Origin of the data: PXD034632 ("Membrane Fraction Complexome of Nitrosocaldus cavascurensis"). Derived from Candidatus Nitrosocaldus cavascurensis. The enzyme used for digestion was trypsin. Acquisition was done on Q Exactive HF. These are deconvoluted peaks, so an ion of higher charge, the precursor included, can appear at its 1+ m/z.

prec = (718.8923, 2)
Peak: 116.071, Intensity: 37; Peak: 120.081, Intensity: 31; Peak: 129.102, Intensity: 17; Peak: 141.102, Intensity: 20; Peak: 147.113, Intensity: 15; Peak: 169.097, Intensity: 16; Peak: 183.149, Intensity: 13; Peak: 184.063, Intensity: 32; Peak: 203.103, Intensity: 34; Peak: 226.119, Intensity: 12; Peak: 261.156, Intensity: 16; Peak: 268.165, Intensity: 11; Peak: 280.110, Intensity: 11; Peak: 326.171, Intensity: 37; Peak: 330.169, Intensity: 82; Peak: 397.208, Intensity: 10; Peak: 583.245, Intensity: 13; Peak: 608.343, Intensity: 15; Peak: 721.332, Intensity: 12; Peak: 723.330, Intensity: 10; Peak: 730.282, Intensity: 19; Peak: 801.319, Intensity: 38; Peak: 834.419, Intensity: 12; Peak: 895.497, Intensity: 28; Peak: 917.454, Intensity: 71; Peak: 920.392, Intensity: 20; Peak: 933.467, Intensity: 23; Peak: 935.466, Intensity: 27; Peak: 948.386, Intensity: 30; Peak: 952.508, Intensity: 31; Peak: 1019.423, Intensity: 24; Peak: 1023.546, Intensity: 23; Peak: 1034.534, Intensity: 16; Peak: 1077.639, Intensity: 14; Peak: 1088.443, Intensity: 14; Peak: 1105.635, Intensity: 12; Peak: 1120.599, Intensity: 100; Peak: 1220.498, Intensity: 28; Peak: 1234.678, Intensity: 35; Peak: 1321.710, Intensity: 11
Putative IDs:
1. ATLLERPNPLESP | 90%
Modifications: none
Molecular formula: C63H105N17O21
Bond coverage: 4 of 12
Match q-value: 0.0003
Source protein: 2-alkenal reductase (NCAV_1083, A0A2K5ARH5)
Species: Candidatus Nitrosocaldus
Fragment ions:
ion	m/z
y1	116.071
y2	203.103
b3-18	268.165
b8	895.497
a10	1077.639
b10	1105.635
b11	1234.678
b12	1321.710